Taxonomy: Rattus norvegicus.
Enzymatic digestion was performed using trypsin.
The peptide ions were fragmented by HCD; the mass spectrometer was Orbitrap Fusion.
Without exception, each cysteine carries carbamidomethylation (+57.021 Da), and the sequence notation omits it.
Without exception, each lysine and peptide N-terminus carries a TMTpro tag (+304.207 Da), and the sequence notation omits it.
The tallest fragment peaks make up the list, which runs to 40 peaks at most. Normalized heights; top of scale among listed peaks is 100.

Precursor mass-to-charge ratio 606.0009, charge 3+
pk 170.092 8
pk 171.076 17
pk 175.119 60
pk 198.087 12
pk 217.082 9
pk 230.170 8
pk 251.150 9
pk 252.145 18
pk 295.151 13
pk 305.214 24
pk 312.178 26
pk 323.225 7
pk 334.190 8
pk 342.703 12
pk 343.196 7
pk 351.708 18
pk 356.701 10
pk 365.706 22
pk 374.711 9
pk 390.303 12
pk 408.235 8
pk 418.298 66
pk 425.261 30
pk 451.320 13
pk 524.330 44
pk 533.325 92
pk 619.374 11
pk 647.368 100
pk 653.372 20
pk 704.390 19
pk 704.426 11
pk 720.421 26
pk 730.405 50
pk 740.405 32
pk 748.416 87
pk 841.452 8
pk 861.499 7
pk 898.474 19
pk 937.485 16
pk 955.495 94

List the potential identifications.
LDNTLGGTSEVIHR
Confidence in the match: high, 99%
Other candidates: none in contention

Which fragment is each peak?
175.119 y1; 312.178 y2; 425.261 y3; 524.330 y4; 653.372 y5; 740.405 y6; 841.452 y7; 898.474 y8; 955.495 y9; 418.298 b1; 533.325 b2; 647.368 b3; 748.416 b4; 861.499 b5; 295.151 y2-NH3; 408.235 y3-NH3; 937.485 y9-H2O; 730.405 b4-H2O; 390.303 a1; 619.374 a3; 720.421 a4; 217.082 internal SE; 251.150 internal IH; 305.214 whole tag

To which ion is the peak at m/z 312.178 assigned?
m/z 312.178, ion y2, the last 2 residues (HR), charge 1+.

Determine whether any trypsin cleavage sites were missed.
Missed sites: 0.